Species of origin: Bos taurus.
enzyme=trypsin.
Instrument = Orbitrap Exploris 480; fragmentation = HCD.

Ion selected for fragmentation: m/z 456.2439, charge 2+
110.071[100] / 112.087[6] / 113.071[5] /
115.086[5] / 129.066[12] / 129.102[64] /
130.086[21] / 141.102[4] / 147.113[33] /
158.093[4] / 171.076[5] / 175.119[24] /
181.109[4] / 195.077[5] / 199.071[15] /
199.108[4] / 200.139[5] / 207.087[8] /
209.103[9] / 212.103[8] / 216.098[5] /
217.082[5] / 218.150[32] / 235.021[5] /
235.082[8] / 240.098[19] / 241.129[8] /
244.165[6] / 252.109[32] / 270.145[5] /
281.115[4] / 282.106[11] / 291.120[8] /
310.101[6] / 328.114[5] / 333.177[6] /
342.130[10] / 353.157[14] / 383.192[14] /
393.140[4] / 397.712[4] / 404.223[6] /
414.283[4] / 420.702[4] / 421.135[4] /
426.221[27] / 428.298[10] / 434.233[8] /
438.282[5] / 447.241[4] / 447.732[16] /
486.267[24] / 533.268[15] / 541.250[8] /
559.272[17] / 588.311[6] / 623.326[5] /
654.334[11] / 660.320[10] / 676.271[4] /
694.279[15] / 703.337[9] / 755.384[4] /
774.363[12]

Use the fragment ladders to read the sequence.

The precursor m/z of 456.2439 at charge 2+ translates to a neutral mass of 910.473 Da.

The y-ion series, read from the C-terminus, with a start of 19.018 (water plus a proton):
y1 175.119: +156.101 = R
y3 426.221: +251.102 = a gap (could be H + N, in either order)
y4 541.250: +115.029 = D
y5 654.334: +113.084 = L/I
Last y ion to MH+: 257.15 = a gap (could be E + K, or R + T, in either order)

We read the b series from the N-terminus, starting from a proton (1.007):
b(n) 486.267: +485.260 = residues left unassigned
b(n) 623.326: +137.059 = H
The gap from the last b ion to the whole peptide (MH+, less water) is 270.14, which corresponds to a gap (could be N + R, in either order)

From b 623.326, y 175.119 and the neutral mass: 114.04 = N

That gives [257.15]LDHNR; these steps do not settle the rest. L is written for L/I.

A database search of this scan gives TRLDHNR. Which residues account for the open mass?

257.15 Da is TR, whose residues add up to 257.149.
Total: 910.473 Da calculated, 910.473 Da from the precursor.

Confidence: confident, 98%
Explained peaks: y1 175.119, y3 426.221, y4 541.250, y5 654.334, b4 486.267, b5 623.326, y1-NH3 158.093, b2-NH3 241.129, p-H2O^2 447.241, p-NH3^2 447.732, imm H 110.071, imm R-NH3 112.087